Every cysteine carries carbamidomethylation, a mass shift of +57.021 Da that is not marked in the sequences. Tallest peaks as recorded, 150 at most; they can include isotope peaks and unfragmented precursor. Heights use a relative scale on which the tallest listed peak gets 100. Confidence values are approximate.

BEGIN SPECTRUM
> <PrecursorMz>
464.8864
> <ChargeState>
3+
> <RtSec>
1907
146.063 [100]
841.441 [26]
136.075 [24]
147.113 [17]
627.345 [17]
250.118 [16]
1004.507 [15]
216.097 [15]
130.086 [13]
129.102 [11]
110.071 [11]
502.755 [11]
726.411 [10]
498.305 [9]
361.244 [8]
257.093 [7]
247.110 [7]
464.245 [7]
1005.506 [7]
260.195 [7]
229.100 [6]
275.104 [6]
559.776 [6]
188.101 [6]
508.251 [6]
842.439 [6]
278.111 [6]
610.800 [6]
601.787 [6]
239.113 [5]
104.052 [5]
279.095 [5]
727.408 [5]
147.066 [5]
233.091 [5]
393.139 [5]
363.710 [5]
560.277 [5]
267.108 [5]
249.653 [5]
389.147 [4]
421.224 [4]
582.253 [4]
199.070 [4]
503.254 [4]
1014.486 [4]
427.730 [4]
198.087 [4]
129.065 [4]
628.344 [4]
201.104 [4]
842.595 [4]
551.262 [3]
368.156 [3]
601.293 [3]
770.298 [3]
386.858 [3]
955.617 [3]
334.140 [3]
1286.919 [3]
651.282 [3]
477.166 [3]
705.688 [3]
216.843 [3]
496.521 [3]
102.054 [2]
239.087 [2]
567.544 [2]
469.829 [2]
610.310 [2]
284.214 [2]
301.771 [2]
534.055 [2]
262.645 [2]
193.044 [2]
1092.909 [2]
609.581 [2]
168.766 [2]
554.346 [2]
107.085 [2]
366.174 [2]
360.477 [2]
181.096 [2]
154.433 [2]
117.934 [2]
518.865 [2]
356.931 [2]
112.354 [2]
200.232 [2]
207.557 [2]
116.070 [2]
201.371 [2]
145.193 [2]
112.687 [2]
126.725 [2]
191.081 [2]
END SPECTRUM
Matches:
* (ac)-MTNYDVEHTIK, probability 99%
Molecular formula: C60H93N15O21S
Theoretical neutral mass: 1391.6391 Da
Protein: Annexin A6 (ANXA6, P08133)
Organism: Homo sapiens
Residues whose order the peaks leave open: M1-T2
Fragment matches: E immonium (102.054) | M immonium (104.052) | H immonium (110.071) | y1-H2O+ (129.102) | y1-NH3+ (130.086) | Y immonium (136.075) | a1+ (146.063) | a1+ isotope (147.066) | y1+ (147.113) | internal-TN-CO (188.101) | internal-TN-H2O (198.087) | internal-TN (216.097) | internal-HT (239.113) | a2+ (247.110) | y4++ (249.653) | internal-NY-CO (250.118) | b2-H2O+ (257.093) | y2+ (260.195) | internal-EH (267.108) | b2+ (275.104) | internal-NY (278.111) | internal-YD (279.095) | y3+ (361.244) | y6++ (363.710) | internal-VEH (366.174) | internal-EHT (368.156) | b3+ (389.147) | internal-NYD (393.139) | y7++ (421.224) | y4+ (498.305) | y8++ (502.755) | y8++ isotope (503.254) | y9-NH3++ (551.262) | y9++ (559.776) | y9++ isotope (560.277) | y10-H2O++ (601.293) | y10-NH3++ (601.787) | y5+ (627.345) | y5+ isotope (628.344) | y6+ (726.411) | y7+ (841.441) | y7+ isotope (842.439) | y8+ (1004.507) | y8+ isotope (1005.506)

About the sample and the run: This sample is of Homo sapiens origin. Protein digestion was performed with trypsin. The peptide ions were fragmented by HCD.